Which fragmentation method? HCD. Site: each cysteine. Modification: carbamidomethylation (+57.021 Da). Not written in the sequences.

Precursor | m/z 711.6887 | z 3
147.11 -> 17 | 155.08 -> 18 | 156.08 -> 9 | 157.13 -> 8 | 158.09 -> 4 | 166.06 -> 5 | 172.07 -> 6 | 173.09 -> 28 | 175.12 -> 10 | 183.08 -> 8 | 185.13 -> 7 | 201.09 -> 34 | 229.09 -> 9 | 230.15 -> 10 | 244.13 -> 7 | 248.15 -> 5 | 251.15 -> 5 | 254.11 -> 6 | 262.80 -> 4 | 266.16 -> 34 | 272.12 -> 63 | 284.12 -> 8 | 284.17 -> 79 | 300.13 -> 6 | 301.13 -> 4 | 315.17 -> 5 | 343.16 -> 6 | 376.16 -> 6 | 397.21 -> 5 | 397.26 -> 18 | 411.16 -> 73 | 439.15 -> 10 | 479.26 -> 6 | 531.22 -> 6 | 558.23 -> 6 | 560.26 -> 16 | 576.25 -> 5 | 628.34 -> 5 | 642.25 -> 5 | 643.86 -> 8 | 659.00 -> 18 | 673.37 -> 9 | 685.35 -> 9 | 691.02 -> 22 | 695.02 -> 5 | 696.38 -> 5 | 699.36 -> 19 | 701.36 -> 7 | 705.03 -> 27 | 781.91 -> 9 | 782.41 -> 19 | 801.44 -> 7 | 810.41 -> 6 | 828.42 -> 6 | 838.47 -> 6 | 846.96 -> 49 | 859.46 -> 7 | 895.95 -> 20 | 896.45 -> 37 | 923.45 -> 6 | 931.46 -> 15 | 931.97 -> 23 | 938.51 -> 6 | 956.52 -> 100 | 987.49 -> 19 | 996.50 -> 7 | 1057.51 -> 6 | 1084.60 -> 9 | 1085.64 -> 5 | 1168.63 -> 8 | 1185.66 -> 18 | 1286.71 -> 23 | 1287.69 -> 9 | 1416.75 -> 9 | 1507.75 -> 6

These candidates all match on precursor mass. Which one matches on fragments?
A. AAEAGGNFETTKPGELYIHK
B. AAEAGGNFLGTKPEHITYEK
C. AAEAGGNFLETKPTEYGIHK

Choice A, AAEAGGNFETTKPGELYIHK.

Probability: 98%
Matched peaks: 147.11 y(1) | 284.17 y(2) | 397.26 y(3) | 859.46 y(7) | 956.52 y(8) | 1084.60 y(9) | 1185.66 y(10) | 1286.71 y(11) | 643.86 y(11)^2+ | 781.91 y(13)^2+ | 895.95 y(16)^2+ | 931.46 y(17)^2+ | 272.12 b(3) | 343.16 b(4) | 266.16 y(2)-H2O | 938.51 y(8)-H2O | 1168.63 y(10)-NH3 | 987.49 y(18)-NH3^2+ | 254.11 b(3)-H2O | 244.13 a(3) | 315.17 a(4) | 229.09 GGN internal | 284.12 PGE internal | 300.13 AGGN internal | 397.21 PGEL internal | 896.45 y(16)^2+ isotope